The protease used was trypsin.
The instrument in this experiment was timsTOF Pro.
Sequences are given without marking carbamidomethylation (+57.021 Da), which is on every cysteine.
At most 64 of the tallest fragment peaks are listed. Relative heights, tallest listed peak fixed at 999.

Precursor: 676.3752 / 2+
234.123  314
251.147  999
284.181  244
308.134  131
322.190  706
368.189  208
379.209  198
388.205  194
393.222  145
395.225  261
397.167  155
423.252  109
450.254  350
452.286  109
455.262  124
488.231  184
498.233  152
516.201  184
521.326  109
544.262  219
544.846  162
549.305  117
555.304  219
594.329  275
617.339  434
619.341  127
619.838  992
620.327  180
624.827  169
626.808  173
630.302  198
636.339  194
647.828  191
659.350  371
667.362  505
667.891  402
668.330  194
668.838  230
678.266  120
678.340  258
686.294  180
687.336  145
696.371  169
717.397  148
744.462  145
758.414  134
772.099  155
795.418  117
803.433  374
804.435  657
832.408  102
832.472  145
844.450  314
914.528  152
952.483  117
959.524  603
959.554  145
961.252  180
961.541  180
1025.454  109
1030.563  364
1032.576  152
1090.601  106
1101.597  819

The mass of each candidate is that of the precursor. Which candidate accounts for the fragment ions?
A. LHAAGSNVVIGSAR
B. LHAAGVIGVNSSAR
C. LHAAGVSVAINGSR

C, LHAAGVSVAINGSR. Matched b and y ions stand at 8 for A, 10 for B and 13 for C.

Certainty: firm
Peak labels:
m/z 251.15: b2
m/z 322.19: b3
m/z 393.22: b4
m/z 450.25: b5
m/z 549.31: b6
m/z 617.34: y6
m/z 619.84: y13++
m/z 636.34: b7
m/z 667.36: precursor-H2O++
m/z 717.40: b8-H2O
m/z 803.43: y8
m/z 959.52: y10
m/z 1030.56: y11
m/z 1090.60: b12
m/z 1101.60: y12